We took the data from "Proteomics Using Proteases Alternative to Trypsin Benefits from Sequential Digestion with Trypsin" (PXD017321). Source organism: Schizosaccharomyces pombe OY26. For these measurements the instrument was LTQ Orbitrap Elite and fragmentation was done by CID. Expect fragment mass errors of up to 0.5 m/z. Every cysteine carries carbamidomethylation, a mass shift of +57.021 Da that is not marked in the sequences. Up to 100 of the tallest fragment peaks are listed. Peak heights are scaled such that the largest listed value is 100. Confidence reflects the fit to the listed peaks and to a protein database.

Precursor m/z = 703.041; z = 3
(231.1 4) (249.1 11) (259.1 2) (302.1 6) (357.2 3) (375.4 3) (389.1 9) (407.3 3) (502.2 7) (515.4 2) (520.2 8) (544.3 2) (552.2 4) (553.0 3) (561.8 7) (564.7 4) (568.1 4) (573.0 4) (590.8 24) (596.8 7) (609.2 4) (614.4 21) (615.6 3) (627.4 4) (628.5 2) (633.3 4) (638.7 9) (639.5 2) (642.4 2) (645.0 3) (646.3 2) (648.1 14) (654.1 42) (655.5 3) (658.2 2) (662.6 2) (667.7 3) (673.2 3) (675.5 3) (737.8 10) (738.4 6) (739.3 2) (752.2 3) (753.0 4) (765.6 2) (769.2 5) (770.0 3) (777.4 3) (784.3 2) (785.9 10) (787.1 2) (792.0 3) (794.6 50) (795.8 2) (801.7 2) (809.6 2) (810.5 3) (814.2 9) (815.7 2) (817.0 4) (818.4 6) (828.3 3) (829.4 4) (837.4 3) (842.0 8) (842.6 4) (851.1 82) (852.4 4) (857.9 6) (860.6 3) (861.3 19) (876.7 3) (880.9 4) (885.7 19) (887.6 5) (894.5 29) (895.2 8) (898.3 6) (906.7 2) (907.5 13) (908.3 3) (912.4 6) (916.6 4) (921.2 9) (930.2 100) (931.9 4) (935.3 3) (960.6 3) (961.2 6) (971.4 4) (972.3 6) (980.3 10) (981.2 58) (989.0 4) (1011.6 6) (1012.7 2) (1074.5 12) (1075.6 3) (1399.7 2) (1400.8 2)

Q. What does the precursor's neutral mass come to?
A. 2106.101 Da, found by subtracting 1.00728 from the m/z and multiplying the difference by 3.

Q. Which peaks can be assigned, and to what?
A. y2 (249.1); y4 (407.3); y5 (520.2); y6 (633.3); y8 (818.4); y17++ (916.6); b9 (1074.5); b13++ (737.8); b14++ (794.6); b15++ (851.1); b16++ (894.5); b17++ (930.2); b18++ (980.3); b18+++ (654.1); y4-H2O (389.1); y5-H2O (502.2); y17-H2O++ (907.5); b3-H2O (357.2); b16-H2O++ (885.7); b17-H2O++ (921.2); b14-NH3++ or b14-H2O++ (785.9); b9 13C (1075.6)

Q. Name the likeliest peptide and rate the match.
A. KFVWEPSTVKSNAILSATE (0.99)

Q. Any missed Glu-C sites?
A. None present.

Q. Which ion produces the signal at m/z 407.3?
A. You are looking at y4 at m/z 407.3, which corresponds to the last 4 residues (SATE), charge 1+.

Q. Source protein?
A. Probable T-complex protein 1 subunit eta (cct7, P87153), residues 495 to 513.

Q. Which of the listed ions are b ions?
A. b9, b13, b14, b15, b16, b17 and b18.